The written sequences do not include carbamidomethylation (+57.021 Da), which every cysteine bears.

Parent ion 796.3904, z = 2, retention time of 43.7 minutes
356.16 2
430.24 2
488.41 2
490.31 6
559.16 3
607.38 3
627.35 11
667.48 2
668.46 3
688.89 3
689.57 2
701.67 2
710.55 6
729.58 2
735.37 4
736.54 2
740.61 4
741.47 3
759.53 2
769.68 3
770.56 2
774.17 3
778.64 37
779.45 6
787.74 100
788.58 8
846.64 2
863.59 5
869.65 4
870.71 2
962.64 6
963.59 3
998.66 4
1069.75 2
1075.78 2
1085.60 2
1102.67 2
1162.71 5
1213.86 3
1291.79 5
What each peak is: 490.31: y4; 627.35: y5 +H; 740.61: y6 +I; 869.65: y7 +E; 998.66: y8 +E; 1069.75: y9 +A; 1213.86: y11 +GS; 607.38: y11++; 688.89: y12++ +Y; 1102.67: b10; 1085.60: b10-NH3; 787.74: precursor-H2O++; 870.71: y7 M+1
Matches: {"QSYGSAEEIHTITR": "very high"}
Calculated mass: 1590.7638 Da
Mass error: +1.5 ppm
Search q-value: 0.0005
Protein match: Glycine betaine-binding protein OpuAC (opuAC, P46922)
Location: 112-125
Organism: Bacillus subtilis
Precursor neutral mass: 1590.766 Da
Stretches of unproven order: Q1-S2, G4-S5, T11-R14

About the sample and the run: The sample is from Bacillus subtilis subsp. subtilis str. 168. Sample details: strain: 168 trp+; material: cells; extract: trypsin digest; method: LTQ Orbitrap Elite, CID. The protease used was trypsin. The technique used to fragment the peptides was CID. Fragments were measured at unit resolution, so match them within 0.5 m/z.